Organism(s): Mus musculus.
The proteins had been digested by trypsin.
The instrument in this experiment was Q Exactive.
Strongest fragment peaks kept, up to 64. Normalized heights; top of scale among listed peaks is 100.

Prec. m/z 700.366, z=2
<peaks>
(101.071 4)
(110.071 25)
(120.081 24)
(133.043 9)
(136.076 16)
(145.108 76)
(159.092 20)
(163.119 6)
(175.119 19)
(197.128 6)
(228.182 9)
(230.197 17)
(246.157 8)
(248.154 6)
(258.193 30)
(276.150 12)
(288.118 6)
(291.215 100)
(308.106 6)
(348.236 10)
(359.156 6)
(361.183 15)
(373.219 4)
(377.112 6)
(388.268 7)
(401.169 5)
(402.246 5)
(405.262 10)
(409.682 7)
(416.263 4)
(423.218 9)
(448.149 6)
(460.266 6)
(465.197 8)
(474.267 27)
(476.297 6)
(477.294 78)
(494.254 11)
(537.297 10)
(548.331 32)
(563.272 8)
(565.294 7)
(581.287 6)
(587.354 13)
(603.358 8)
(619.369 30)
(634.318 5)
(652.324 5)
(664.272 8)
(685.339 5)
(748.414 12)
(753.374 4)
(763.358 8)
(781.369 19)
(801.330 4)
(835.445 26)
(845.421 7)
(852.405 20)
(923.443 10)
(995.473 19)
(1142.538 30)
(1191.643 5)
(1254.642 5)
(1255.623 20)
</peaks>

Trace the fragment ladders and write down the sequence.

The 2+ precursor at m/z 700.366 corresponds to a neutral mass of 1398.717 Da.

From a start of water plus a proton (19.018), the y ions read from the C-terminal end:
y1 291.215: +272.197 = K(+144.10)
y2 477.294: +186.079 = W
y3 548.331: +71.037 = A
y4 619.369: +71.038 = A
y5 748.414: +129.045 = E
y6 835.445: +87.031 = S
y7 995.473: +160.028 = C(+57.02)
y8 1142.538: +147.065 = F
Subtracting the last y ion from MH+: 257.19 = L/I with the terminal +144.10

b series | from N-terminus | start H+ (1.007):
b1 258.193: +257.186 = L/I with the terminal +144.10
b2 405.262: +147.069 = F
b3 565.294: +160.032 = C(+57.02)
b4 652.324: +87.030 = S
b5 781.369: +129.045 = E
b6 852.405: +71.036 = A
b7 923.443: +71.038 = A
MH+ less water exceeds the last b ion by 458.27, corresponding to a gap that fits K(+144.10) + W (order open)

The peptide [iTRAQ4plex]-IFC[Carbamidomethyl]SEAAWK[iTRAQ4plex] is the match, with a theoretical mass of 1398.721 Da. The ladders do not distinguish L from I.

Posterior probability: 99%
Annotated peaks: 120.081 F immonium; 133.043 C(cam) immonium; 145.108 tag ion; 159.092 W immonium; 230.197 a1; 258.193 b1; 288.118 internal SEA; 291.215 y1; 308.106 internal FC[Carbamidomethyl]; 359.156 internal SEAA; 377.112 internal C[Carbamidomethyl]SE; 405.262 b2; 448.149 internal C[Carbamidomethyl]SEA; 460.266 y2-NH3; 477.294 y2; 537.297 a3; 548.331 y3; 565.294 b3; 619.369 y4; 634.318 b4-H2O; 652.324 b4; 748.414 y5; 753.374 a5; 763.358 b5-H2O; 781.369 b5; 835.445 y6; 852.405 b6; 923.443 b7; 995.473 y7; 1142.538 y8